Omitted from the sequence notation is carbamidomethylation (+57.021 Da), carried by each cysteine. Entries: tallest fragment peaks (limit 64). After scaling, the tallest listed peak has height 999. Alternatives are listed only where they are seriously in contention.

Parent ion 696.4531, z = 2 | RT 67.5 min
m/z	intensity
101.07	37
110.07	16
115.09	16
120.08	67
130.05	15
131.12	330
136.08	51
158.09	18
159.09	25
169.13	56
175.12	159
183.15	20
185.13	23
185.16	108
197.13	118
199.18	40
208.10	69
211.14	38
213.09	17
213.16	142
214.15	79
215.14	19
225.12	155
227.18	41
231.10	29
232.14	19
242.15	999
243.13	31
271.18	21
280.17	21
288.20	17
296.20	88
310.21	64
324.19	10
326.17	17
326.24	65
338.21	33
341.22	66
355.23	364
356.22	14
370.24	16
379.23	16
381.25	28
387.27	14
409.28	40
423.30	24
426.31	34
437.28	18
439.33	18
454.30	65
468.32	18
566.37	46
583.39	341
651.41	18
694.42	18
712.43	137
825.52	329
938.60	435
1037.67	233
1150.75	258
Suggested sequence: LQLVIIEPVVIR [99%]
Elemental formula: C66H118N16O16; Monoisotopic mass: 1390.8912 Da; Mass error: +0.3 ppm; Share of listed intensity explained: 83%; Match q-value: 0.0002; Species: Synechococcus elongatus; Neutral mass: 1390.892 Da; Order taken from the database: L1-Q2, P8-V9
Peaks accounted for:
- imm(Q), 101.07
- y1-NH3, 158.09
- int PV-CO, 169.13
- y1, 175.12
- int LV-CO, 185.16
- int PV, 197.13
- int II-CO, 199.18
- int LV, 213.16
- a2, 214.15
- int IE-CO, 215.14
- b2-NH3, 225.12
- int II, 227.18
- b2, 242.15
- int IE, 243.13
- y2-NH3, 271.18
- y2, 288.20
- int PVV, 296.20
- int EPV, 326.17
- int LVI, 326.24
- b3-NH3, 338.21
- int QLV, 341.22
- b3, 355.23
- int IIE, 356.22
- y3-NH3, 370.24
- y3, 387.27
- int PVVI, 409.28
- a4, 426.31
- b4-NH3, 437.28
- int LVII, 439.33
- b4, 454.30
- y5-NH3, 566.37
- y5, 583.39
- y6-H2O, 694.42
- y6, 712.43
- y7, 825.52
- y8, 938.60
- y9, 1037.67
- y10, 1150.75

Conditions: The sample was prepared from Synechococcus elongatus PCC 7942 = FACHB-805. Sample details: strain: PCC 7942; material: isolated thylakoid membranes; genotype: wild type; medium: BG11; treatment: growth light (40 µmol photons m-2 s-1); time: 14 days. Protein digestion was performed with trypsin. The measurements were made on Q Exactive.